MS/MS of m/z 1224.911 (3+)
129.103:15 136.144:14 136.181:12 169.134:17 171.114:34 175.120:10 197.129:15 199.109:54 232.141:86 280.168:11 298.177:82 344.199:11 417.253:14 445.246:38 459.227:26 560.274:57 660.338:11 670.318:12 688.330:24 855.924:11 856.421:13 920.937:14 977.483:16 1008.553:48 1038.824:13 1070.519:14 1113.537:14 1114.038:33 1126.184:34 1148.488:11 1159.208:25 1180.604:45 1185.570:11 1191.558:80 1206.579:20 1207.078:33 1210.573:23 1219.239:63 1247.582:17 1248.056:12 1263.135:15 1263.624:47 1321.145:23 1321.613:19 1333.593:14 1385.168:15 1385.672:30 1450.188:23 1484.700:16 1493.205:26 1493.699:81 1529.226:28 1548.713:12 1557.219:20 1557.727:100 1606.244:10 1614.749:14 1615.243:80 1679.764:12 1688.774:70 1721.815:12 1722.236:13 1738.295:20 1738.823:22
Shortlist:
#1 TPVFDGASEEDIWSWIERAGMDGDGKTVLYDGR [0.90]
Molecular formula: C161H238N42O55S | Theoretical neutral mass: 3671.6838 Da | Backbone bonds with an ion: 14 of 32 | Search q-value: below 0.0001 | Protein: DNA-directed RNA polymerase subunit beta (rpoB, Q727C7) | Protein positions: 1199-1231 | Organism: Nitratidesulfovibrio vulgaris | Precursor neutral mass: 3671.711 Da | Order not shown by the fragments: T1-P2, G6-A7, S8-E9, E10-D11, S14-E17, R18-D22, G23-D24, G25-D31
Annotation:
m/z 175.120: y1
m/z 232.141: y2
m/z 1008.553: y9
m/z 1180.604: y11
m/z 855.924: y16²⁺
m/z 1113.537: y20²⁺
m/z 1206.579: y21²⁺
m/z 1263.135: y22²⁺
m/z 1385.168: y24²⁺
m/z 1493.205: y26²⁺
m/z 1557.219: y28²⁺
m/z 1614.749: y29²⁺
m/z 199.109: b2
m/z 298.177: b3
m/z 445.246: b4
m/z 560.274: b5
m/z 688.330: b7
m/z 1148.488: b11
m/z 1484.700: y26-NH3²⁺
m/z 1548.713: y28-NH3²⁺
m/z 1606.244: y29-NH3²⁺
m/z 1679.764: y30-NH3²⁺
m/z 280.168: b3-H2O
m/z 670.318: b7-H2O
m/z 171.114: a2
m/z 417.253: a4
m/z 660.338: a7
m/z 1219.239: precursor-NH3³⁺
m/z 169.134: internal PV-CO
m/z 197.129: internal PV
m/z 344.199: internal PVF
m/z 459.227: internal PVFD
m/z 856.421: y16²⁺ iso1
m/z 1114.038: y20²⁺ iso1
m/z 1207.078: y21²⁺ iso1
m/z 1385.672: y24²⁺ iso1
m/z 1493.699: y26²⁺ iso1

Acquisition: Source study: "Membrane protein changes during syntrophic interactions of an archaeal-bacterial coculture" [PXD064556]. Species listed for the study: Nitratidesulfovibrio vulgaris str. Hildenborough and Methanococcus maripaludis S2. Experimental condition: material: whole cells; medium: CCMA medium, anaerobic, 37 °C; time: stationary phase. The sample was digested using trypsin. How were the spectra acquired? On Orbitrap Exploris 480, using HCD.